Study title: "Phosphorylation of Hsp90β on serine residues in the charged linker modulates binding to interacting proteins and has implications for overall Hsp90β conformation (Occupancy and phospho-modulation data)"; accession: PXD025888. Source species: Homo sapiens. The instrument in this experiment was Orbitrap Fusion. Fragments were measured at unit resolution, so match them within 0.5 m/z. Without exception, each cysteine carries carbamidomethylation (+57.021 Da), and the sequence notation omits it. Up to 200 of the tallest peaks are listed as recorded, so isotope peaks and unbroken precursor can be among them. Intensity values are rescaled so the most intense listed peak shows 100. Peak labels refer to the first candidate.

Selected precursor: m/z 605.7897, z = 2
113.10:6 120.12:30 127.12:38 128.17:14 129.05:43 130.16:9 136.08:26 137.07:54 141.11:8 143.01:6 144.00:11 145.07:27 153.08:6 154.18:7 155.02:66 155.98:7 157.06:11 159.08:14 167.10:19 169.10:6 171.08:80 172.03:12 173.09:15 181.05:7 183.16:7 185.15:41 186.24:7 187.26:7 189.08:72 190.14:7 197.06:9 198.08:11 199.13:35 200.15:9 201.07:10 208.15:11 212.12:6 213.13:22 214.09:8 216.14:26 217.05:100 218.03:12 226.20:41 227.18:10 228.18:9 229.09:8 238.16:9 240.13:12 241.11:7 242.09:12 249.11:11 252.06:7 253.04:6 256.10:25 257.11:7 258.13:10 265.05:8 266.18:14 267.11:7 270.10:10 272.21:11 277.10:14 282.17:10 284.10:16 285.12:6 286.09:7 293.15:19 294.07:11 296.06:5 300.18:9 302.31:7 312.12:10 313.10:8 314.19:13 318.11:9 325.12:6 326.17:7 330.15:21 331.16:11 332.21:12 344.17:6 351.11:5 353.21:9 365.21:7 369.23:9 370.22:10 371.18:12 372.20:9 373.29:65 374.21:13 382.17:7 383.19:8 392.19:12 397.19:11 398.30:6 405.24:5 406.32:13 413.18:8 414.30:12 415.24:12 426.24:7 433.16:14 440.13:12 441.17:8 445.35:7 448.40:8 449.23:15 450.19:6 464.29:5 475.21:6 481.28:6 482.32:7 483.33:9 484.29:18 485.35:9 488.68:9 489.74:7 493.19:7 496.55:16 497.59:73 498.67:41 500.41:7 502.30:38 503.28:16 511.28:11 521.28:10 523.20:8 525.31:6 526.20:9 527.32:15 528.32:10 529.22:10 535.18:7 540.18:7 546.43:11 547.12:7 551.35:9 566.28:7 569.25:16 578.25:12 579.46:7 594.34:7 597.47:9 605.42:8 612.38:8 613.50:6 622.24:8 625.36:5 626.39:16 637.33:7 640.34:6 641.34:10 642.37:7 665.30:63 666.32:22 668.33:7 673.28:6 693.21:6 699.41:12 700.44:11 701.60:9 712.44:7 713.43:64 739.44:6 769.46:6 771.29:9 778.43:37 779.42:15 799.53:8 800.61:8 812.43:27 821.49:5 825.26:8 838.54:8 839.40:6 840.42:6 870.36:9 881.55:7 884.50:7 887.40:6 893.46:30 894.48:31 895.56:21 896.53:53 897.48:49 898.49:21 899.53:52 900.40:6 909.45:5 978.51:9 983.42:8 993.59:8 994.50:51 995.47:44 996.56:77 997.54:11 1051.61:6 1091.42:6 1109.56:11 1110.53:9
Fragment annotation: y1+ 155.02, y2+ 226.20, y3+ 373.29, y4+ 502.30, y5+ 665.30, y6+ 778.43, y7+ 893.46, y8+ 994.50, y9+ 1109.56, b2+ 217.05, b3+ 318.11, b4+ 433.16, y1-H2O+ 137.07, y2-H2O+ 208.15, y4-H2O+ 484.29, b2-H2O+ 199.13, b3-H2O+ 300.18, a2+ 189.08, a4+ 405.24, immonium F 120.12, immonium Y 136.08, y3+ iso1 374.21, y4+ iso1 503.28, y5+ iso1 666.32, y6+ iso1 779.42, y9+ iso1 1110.53
Proposed peptide: TDTDLYEFAK[Label:13C(6)15N(2)]
Match confidence: high
Modifications: a heavy SILAC label on K10
Elemental formula: C48[13C]6H79N9[15N]2O20
Theoretical neutral mass: 1209.5645 Da
Cleavages seen: 9 of 9
Protein match: Peptidylprolyl isomerase domain and WD repeat-containing protein 1 (PPWD1, Q96BP3)